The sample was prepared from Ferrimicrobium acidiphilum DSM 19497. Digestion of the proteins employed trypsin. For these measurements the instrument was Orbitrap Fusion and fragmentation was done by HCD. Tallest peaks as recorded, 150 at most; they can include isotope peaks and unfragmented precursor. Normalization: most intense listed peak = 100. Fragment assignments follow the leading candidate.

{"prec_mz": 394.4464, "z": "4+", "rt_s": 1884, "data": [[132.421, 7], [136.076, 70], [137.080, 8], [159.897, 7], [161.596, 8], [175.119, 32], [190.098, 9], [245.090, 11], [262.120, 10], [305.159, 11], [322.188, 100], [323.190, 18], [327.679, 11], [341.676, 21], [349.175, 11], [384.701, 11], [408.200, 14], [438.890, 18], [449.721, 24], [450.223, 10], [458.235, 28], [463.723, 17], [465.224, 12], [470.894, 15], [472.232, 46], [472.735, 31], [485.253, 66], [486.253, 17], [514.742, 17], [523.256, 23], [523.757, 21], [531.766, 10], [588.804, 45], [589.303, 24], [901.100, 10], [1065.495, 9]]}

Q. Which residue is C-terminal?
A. Arginine (R)

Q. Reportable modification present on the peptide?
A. Nope.

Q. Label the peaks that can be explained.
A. imm. Y (136.076); imm. Y iso1 (137.080); y2++ (161.596); y1+ (175.119); b2-NH3+ (245.090); b2+ (262.120); y2-NH3+ (305.159); y2+ (322.188); y2+ iso1 (323.190); b6++ (408.200); b7-NH3++ (463.723); b7++ (472.232); b7++ iso1 (472.735); y3+ (485.253); y3+ iso1 (486.253); y8++ (588.804); y8++ iso1 (589.303)

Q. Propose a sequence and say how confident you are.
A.
1) FNHYRPQFYFR (confidence 0.99)

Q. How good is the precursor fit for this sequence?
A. m/z (calc) = 394.4467; error = -0.9 ppm.

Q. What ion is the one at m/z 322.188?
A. m/z: 322.188 | Ion: y2+ | Description: the last 2 residues (FR), charge 1+

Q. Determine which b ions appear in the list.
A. b2, b6 and b7.

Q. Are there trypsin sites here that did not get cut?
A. Zero.